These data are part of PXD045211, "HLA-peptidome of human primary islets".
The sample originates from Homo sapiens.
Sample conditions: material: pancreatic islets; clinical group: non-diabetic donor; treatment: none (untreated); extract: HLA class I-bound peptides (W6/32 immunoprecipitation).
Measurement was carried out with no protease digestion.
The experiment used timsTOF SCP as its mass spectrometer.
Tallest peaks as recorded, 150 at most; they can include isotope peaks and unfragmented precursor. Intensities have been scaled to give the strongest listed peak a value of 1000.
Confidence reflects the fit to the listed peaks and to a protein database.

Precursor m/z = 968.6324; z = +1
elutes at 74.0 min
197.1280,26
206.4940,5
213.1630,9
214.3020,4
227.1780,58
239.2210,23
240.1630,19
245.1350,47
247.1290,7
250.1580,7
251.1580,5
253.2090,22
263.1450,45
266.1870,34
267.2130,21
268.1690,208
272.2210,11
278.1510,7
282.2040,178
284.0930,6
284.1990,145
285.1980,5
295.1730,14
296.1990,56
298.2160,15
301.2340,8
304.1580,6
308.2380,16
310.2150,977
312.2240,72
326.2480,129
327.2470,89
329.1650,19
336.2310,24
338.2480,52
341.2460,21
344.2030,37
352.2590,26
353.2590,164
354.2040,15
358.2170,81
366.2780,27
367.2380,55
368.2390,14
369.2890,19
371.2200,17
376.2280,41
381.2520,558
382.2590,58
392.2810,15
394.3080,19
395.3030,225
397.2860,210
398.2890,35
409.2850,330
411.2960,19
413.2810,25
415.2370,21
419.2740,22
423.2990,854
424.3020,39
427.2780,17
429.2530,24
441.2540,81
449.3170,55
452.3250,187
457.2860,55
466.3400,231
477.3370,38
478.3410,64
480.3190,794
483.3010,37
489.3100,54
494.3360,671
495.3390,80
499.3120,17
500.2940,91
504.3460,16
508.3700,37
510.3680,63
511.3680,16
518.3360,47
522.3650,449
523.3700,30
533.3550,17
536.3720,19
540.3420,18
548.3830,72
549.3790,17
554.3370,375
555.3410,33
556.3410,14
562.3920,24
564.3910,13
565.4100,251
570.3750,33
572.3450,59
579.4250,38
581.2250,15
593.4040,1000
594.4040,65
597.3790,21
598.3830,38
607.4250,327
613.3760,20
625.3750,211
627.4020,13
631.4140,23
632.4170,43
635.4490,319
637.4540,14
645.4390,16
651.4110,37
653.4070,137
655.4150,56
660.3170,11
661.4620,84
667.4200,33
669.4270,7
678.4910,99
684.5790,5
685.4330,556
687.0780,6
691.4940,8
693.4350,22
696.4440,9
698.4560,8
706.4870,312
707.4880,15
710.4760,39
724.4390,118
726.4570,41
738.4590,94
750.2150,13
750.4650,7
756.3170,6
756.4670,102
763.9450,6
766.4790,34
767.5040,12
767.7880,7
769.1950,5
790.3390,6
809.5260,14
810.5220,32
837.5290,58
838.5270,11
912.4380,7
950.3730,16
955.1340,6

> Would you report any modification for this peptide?
No, none.

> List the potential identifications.
#1 VLAPVILML | confident, 99%

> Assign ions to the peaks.
213.16 is b2, 245.14 is y2-H2O, 263.15 is y2, 268.17 is int APV, 284.20 is b3, 285.20 is b3 isotope, 310.22 is int PVI, 326.25 is int VIL, 353.26 is a4, 358.22 is y3-H2O, 376.23 is y3, 381.25 is b4, 382.26 is b4 isotope, 423.30 is int PVIL, 424.30 is int PVIL isotope, 452.33 is a5, 457.29 is int VILM, 480.32 is b5, 489.31 is y4, 554.34 is int PVILM, 555.34 is int PVILM isotope, 556.34 is int PVILM 2nd isotope, 565.41 is a6, 593.40 is b6, 594.40 is b6 isotope, 678.49 is a7, 685.43 is y6, 706.49 is b7, 707.49 is b7 isotope, 756.47 is y7, 809.53 is a8, 837.53 is b8, 838.53 is b8 isotope

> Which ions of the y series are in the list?
y2, y3, y4, y6 and y7.

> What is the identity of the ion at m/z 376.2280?
m/z 376.2280 is assigned as y3, that is, the last 3 residues (LML), charge 1+.

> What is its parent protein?
ATP-binding cassette sub-family C member 3 (ABCC3, O15438), residues 1082 to 1090.

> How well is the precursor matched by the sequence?
The computed m/z is 968.6213; the error is therefore +11.5 ppm.